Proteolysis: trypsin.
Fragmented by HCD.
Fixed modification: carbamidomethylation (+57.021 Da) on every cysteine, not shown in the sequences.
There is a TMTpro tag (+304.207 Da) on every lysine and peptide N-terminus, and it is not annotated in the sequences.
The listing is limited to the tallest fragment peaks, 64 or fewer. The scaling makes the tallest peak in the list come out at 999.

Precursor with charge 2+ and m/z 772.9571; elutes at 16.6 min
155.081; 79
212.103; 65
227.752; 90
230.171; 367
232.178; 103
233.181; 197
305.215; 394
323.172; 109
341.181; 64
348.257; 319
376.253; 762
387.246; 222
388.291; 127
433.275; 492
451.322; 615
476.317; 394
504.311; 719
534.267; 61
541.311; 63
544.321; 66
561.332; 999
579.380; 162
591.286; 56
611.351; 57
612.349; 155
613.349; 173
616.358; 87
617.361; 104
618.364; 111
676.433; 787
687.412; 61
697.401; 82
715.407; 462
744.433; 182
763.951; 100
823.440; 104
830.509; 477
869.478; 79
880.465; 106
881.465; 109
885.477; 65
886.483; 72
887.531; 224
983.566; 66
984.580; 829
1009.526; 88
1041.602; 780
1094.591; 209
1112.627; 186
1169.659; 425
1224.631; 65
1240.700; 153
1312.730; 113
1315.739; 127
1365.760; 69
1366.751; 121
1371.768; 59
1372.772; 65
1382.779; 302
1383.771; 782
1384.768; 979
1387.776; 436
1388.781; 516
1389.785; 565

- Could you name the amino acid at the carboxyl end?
  Lysine, symbol K.

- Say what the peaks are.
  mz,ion
155.081,internal-GP
212.103,internal-GPG
305.215,cleaved tag
323.172,internal-PPQ
348.257,a1
376.253,b1
433.275,b2
451.322,y1
476.317,a3
504.311,b3
534.267,internal-PGGPPQ
561.332,b4
579.380,y2
676.433,y3
687.412,a6
697.401,b6-H2O
715.407,b6
763.951,precursor-H2O++
830.509,y5
869.478,b8
887.531,y6
984.580,y7
1041.602,y8
1094.591,b10
1169.659,y10

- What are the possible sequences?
  - AGAGPGGPPQK (99%)

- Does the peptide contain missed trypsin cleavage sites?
  No missed cleavages.

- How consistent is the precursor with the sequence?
  The m/z calculates to 772.9557, so the error is +1.9 ppm.

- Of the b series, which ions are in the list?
  b1, b2, b3, b4, b6, b8 and b10.